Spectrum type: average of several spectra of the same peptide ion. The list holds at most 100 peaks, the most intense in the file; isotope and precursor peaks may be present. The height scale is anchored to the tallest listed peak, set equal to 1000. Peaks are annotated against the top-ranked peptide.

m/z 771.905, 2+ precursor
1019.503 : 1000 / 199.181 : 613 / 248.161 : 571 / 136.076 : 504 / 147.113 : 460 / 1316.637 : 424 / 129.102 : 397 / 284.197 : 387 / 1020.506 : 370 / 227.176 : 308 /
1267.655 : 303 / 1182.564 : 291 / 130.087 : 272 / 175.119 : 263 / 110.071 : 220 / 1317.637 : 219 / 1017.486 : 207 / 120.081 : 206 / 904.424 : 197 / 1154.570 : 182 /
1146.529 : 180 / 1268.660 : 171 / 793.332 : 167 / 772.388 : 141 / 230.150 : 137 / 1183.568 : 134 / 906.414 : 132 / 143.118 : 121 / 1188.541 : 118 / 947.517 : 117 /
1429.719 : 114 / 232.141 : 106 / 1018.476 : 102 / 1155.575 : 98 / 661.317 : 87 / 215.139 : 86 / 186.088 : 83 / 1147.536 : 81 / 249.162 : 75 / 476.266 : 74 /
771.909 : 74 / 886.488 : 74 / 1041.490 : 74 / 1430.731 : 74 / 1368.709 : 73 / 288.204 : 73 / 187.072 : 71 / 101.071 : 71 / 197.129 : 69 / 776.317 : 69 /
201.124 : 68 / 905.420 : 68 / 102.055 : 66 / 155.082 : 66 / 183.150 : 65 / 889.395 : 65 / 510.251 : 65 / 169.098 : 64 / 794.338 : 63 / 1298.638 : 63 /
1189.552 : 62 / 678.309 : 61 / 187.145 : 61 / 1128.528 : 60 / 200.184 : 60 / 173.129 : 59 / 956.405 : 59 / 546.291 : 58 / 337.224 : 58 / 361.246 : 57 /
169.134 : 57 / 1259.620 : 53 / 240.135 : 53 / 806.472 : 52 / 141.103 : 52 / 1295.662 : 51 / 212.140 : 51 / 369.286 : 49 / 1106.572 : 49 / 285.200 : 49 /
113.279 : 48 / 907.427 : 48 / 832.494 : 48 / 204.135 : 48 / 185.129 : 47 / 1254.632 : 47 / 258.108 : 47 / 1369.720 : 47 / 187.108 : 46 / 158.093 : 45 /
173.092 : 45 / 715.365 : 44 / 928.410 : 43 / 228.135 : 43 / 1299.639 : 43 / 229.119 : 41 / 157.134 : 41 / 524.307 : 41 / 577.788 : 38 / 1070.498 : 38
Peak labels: {"1019.50": "b10", "199.18": "a2", "248.16": "y2", "136.08": "immonium Y", "147.11": "y1", "1316.64": "y12", "129.10": "y1-H2O", "284.20": "b3", "1020.51": "b10 13C", "227.18": "b2", "1267.66": "a12", "1182.56": "b11", "130.09": "y1-NH3", "1317.64": "y12 13C", "1017.49": "y9", "1154.57": "a11", "1146.53": "y10", "1268.66": "a12 13C", "230.15": "y2-H2O", "1183.57": "b11 13C", "1429.72": "y13", "1018.48": "y9 13C", "1155.58": "a11 13C", "661.32": "y5", "215.14": "int IT", "1147.54": "y10 13C", "249.16": "y2 13C", "771.91": "precursor(2+)", "1430.73": "y13 13C", "187.07": "int AD", "197.13": "int IT-H2O", "102.06": "immonium E", "1298.64": "y12-H2O", "187.15": "int IT-CO", "1128.53": "y10-H2O", "200.18": "a2 13C", "361.25": "y3", "1259.62": "y11", "1295.66": "b12", "285.20": "b3 13C", "715.37": "y13(2+)", "1299.64": "y12-H2O 13C", "524.31": "y4"}
Plausible peptides:
1. ILGLEIGADDYITK and a sodium ion in place of a proton (+21.982 Da), position not fixed by the fragments | 0.99
Protein match: Aerobic respiration control protein ArcA (arcA, P0A9Q1)
Protein positions: 90-103

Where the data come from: The specimen is from Escherichia coli. Fragmentation was carried out by HCD.